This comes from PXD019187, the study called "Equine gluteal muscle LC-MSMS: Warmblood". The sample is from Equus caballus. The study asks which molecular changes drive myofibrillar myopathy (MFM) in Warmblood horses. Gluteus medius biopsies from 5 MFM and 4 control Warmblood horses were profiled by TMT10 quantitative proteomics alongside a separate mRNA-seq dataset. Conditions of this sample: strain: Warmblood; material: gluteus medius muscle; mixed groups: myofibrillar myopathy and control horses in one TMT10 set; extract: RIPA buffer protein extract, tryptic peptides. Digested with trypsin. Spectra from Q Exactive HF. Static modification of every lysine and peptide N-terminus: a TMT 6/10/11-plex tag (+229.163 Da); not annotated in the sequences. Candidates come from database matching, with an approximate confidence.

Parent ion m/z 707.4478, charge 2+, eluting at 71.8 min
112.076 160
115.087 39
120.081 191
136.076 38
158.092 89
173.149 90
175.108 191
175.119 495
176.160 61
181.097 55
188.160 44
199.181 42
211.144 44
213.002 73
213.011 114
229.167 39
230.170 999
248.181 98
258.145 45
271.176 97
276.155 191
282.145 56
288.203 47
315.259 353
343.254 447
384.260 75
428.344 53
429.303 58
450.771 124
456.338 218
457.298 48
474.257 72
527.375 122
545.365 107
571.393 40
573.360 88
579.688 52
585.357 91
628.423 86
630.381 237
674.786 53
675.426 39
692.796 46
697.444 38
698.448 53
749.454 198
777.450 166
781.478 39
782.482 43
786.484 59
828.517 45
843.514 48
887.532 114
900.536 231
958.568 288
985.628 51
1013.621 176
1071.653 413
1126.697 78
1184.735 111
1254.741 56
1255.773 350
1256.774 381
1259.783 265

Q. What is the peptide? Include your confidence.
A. IIATSQGLLIR 0.99

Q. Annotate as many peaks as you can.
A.
* 158.092 = y1-NH3
* 175.119 = y1
* 230.170 = intact tag
* 271.176 = y2-NH3
* 288.203 = y2
* 315.259 = a1
* 343.254 = b1
* 384.260 = y3-NH3
* 428.344 = a2
* 456.338 = b2
* 527.375 = b3
* 571.393 = y5
* 628.423 = b4
* 697.444 = b5-H2O
* 698.448 = precursor-H2O++
* 786.484 = y7
* 843.514 = b6
* 887.532 = y8
* 900.536 = b7
* 958.568 = y9
* 985.628 = a8
* 1013.621 = b8
* 1071.653 = y10
* 1126.697 = b9

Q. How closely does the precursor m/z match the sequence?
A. The theoretical m/z is 707.4532, which gives an error of -7.6 ppm.

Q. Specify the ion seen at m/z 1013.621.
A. At m/z 1013.621 the ion is b8, which denotes the first 8 residues (IIATSQGL), charge 1+.